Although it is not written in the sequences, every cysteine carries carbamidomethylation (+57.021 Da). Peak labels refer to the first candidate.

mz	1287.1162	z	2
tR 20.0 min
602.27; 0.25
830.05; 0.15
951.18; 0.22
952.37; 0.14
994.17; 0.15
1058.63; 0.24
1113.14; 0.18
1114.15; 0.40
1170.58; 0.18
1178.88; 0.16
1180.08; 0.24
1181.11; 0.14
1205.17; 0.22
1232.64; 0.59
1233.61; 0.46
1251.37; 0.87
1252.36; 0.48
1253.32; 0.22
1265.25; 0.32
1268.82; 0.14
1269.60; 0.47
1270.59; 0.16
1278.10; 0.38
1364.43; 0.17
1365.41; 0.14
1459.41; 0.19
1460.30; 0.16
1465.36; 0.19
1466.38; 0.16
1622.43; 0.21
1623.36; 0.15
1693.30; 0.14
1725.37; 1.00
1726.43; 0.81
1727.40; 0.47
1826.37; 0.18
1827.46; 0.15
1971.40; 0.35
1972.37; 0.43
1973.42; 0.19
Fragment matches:
y6: 602.27
y9 +AYD: 951.18
y10 +Y: 1114.15
y11 +H: 1251.37
y12 +I: 1364.43
y13 +T: 1465.36
y17++: 994.17
y18++ +E: 1058.63
y20++ +NE: 1180.08
b12: 1459.41
b13 +Y: 1622.43
b14 +A: 1693.30
b16 +YD: 1971.40
b7-H2O: 830.05
parent-H2O++: 1278.10
y9 isotope: 952.37
y11 isotope: 1252.36
y12 isotope: 1365.41
b12 isotope: 1460.30
y13 isotope: 1466.38
b13 isotope: 1623.36
b16 isotope: 1972.37
Top hit: LTNEECTPYTIHYAYDTVALAK
How sure: confident
Modified residues: only the fixed ones
Precursor mass error: +0.9 ppm
Explained intensity: 49%
Cleavages seen: 10 of 21
Neutral mass: 2572.218 Da
Order not shown by the fragments: L1-T2, N3-E4, C6-Y9, Y15-D16, T17-K22

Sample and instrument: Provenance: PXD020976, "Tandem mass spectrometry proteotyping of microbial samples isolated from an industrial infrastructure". Digestion: trypsin. Acquisition instrument: LTQ Orbitrap. Low-resolution MS/MS; allow 0.5 m/z on fragment masses.